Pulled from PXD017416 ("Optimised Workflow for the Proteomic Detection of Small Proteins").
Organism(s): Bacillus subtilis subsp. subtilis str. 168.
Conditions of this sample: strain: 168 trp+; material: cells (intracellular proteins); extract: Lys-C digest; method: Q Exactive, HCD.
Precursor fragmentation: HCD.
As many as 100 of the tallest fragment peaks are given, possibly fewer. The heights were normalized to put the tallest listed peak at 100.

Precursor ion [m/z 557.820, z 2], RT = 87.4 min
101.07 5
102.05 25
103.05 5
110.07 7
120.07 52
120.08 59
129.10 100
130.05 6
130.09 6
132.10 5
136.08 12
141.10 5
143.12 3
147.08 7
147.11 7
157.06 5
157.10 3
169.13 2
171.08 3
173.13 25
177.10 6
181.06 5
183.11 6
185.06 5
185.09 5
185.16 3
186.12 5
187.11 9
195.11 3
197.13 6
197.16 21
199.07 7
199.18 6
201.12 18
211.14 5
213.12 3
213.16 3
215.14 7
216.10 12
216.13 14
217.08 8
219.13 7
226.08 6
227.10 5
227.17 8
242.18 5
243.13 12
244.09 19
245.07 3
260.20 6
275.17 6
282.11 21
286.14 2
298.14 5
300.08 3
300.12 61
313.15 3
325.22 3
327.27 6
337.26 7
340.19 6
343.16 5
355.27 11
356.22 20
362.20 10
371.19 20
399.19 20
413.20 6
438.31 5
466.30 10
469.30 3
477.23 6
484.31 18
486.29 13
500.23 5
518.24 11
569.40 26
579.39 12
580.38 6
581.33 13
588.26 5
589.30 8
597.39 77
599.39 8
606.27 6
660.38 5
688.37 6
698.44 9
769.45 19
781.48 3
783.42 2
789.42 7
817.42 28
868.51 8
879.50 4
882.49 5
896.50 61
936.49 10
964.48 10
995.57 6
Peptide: KLLEIPSDVT
Match confidence: 0.99
Calculated monoisotopic mass: 1113.6281 Da
Explained intensity: 42%
Backbone bonds with an ion: 7 of 9
Neutral mass: 1113.625 Da
Peptide ends: one end was not made by the enzyme
Annotated peaks: 102.05 y1-H2O; 120.07 y1; 201.12 y2-H2O; 219.13 y2; 242.18 b2; 282.11 internal PSD-H2O; 300.12 internal PSD; 327.27 a3; 337.26 b3-H2O; 340.19 internal EIP; 355.27 b3; 356.22 internal LLE; 399.19 internal PSDV; 413.20 internal IPSD; 466.30 b4-H2O; 469.30 internal LLEI; 484.31 b4; 500.23 y5-H2O; 518.24 y5; 569.40 a5; 579.39 b5-H2O; 597.39 b5; 781.48 b7; 868.51 a8; 896.50 b8; 995.57 b9